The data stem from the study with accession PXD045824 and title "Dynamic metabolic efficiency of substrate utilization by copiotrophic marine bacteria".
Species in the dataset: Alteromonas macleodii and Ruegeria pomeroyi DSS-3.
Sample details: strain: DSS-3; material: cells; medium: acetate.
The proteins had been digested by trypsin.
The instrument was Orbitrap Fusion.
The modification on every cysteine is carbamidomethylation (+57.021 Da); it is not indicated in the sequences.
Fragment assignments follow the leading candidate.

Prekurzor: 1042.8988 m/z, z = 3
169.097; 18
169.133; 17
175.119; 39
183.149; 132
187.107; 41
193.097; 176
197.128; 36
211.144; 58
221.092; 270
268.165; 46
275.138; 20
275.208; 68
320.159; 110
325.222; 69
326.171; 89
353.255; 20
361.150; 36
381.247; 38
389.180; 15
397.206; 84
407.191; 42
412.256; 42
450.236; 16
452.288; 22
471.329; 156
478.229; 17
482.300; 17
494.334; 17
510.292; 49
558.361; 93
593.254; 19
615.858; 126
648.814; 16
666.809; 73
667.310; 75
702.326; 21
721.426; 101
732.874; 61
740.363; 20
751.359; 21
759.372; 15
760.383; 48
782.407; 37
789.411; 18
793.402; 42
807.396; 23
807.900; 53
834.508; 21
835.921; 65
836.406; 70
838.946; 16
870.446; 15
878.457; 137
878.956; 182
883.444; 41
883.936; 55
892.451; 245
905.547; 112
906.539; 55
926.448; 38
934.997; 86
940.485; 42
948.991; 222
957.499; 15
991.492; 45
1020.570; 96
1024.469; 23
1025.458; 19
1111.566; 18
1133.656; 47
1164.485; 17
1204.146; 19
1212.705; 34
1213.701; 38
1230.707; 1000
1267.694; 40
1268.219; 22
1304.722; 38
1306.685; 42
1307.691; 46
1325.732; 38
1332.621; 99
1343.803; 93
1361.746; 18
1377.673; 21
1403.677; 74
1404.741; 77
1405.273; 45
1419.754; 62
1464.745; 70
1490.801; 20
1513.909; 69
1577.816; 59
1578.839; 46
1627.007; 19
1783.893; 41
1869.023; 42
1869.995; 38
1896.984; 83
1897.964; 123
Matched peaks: y2 +KK at 275.208, y4 +PV at 471.329, y5 +S at 558.361, y6 +Y at 721.426, y7 +I at 834.508, y8 +A at 905.547, y9 +D at 1020.570, y10 +I at 1133.656, y11 +P at 1230.707, y11(2+) at 615.858, y12 +I at 1343.803, y14 +GL at 1513.909, y15 +I at 1627.007, b2 +GY at 221.092, b3 +V at 320.159, b4 +S at 407.191, b5 +A at 478.229, b6 +D at 593.254, b9 +KNR at 991.492, b12 +PED at 1332.621, b12(2+) at 666.809, b13 +A at 1403.677, b13(2+) at 702.326, b15(2+) +PI at 807.396, b16(2+) +G at 835.921, b17 +L at 1783.893, b17(2+) at 892.451, b18 +I at 1896.984, b18(2+) at 948.991, b21(2+) +PID at 1111.566, b28(2+) at 1490.801, y11-H2O at 1212.705, y11-NH3 at 1213.701, b4-H2O at 389.180, b17-H2O(2+) at 883.444, b17-NH3(2+) at 883.936, b18-NH3(2+) at 940.485, a2 at 193.097, a5 at 450.236, internal AP at 169.097, internal PV-CO at 169.133, internal PI-CO at 183.149, internal VS at 187.107, internal PV at 197.128, internal PI at 211.144, internal PIG at 268.165, internal PVK at 325.222, internal PID at 326.171, internal PIGL at 381.247, internal DAPI at 397.206, internal SPVK at 412.256, internal PIGLI at 494.334, internal PIDAI at 510.292, b12(2+) isotope at 667.310
Plausible peptides:
1) GYVSADKNRPEDAPIGLIPIDAIYSPVKK	99%
Molecular formula: C142H228N36O43
Calculated mass: 3125.6761 Da
Error: -0.5 ppm
Share of listed intensity explained: 70%
Bonds covered: 22 of 28
From protein: DNA-directed RNA polymerase subunit alpha (rpoA, Q5LW32)
Precursor neutral mass: 3125.675 Da